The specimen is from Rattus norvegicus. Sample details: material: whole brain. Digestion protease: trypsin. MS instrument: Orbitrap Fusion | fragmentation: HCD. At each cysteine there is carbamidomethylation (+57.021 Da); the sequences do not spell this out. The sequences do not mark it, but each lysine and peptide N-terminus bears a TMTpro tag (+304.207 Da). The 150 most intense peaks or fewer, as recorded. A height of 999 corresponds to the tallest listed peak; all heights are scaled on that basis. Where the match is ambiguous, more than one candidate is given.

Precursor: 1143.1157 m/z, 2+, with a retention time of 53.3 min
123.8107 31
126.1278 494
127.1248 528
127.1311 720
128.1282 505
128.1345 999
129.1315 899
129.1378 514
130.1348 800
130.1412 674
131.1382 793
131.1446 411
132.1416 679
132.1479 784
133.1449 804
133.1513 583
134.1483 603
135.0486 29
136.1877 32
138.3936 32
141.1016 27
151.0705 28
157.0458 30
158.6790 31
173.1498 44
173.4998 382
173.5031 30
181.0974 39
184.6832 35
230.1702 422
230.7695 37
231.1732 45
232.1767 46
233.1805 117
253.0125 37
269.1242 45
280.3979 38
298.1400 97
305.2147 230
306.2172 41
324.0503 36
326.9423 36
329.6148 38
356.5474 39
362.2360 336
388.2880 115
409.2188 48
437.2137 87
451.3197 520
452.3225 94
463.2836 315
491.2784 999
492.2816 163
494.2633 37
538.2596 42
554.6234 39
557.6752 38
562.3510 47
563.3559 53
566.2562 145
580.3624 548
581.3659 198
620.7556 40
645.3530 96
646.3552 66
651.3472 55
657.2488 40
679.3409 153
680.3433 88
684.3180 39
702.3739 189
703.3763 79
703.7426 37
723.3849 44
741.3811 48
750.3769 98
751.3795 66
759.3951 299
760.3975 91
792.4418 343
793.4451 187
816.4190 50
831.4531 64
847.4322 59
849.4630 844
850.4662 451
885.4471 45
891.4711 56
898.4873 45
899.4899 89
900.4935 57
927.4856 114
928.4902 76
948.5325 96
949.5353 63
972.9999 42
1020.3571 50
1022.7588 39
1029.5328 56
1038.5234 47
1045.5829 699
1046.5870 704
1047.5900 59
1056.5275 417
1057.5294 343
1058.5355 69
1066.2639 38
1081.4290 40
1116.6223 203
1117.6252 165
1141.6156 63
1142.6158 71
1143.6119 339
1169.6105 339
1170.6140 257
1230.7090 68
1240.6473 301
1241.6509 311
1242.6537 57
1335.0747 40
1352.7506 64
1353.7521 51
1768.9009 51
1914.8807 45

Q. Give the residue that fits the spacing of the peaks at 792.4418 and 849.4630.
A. A difference of 57.0212 is observed; it matches glycine (G), residue mass 57.0215.

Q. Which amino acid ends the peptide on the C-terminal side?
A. Lysine (K)

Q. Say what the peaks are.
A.
  451.3197 y1
  580.3624 y2
  792.4418 y4
  849.4630 y5
  948.5325 y6
  1045.5829 y7
  1116.6223 y8
  362.2360 b1
  491.2784 b2
  645.3530 b4
  702.3739 b5
  759.3951 b6
  927.4856 b8
  1056.5275 b9
  1169.6105 b10
  1240.6473 b11
  562.3510 y2-H2O
  831.4531 y5-H2O
  741.3811 b6-H2O
  1038.5234 b9-H2O
  463.2836 a2
  899.4899 a8
  1141.6156 a10
  269.1242 internal PGGG
  298.1400 internal PAE
  437.2137 internal PGGGPA
  305.2147 whole tag
  126.1278 reporter ion
  127.1248 reporter ion
  127.1311 reporter ion
  128.1282 reporter ion
  128.1345 reporter ion
  129.1315 reporter ion
  129.1378 reporter ion
  130.1348 reporter ion
  130.1412 reporter ion
  131.1382 reporter ion
  131.1446 reporter ion
  132.1416 reporter ion
  132.1479 reporter ion
  133.1449 reporter ion
  133.1513 reporter ion
  134.1483 reporter ion
  306.2172 whole tag M+1
  452.3225 y1 M+1
  492.2816 b2 M+1
  581.3659 y2 M+1
  646.3552 b4 M+1
  703.3763 b5 M+1
  760.3975 b6 M+1
  793.4451 y4 M+1
  850.4662 y5 M+1
  900.4935 a8 M+1
  928.4902 b8 M+1
  949.5353 y6 M+1
  1046.5870 y7 M+1
  1047.5900 y7 M+2
  1057.5294 b9 M+1
  1058.5355 b9 M+2
  1117.6252 y8 M+1
  1142.6158 a10 M+1
  1170.6140 b10 M+1
  1241.6509 b11 M+1
  1242.6537 b11 M+2

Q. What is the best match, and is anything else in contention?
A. {"GEPGGGPAELAPVGPDEK": 0.99}

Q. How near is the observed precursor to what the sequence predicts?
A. That is an error of -1.2 ppm, since the calculated m/z is 1143.1171.

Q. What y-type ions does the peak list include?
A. y1, y2, y4, y5, y6, y7 and y8.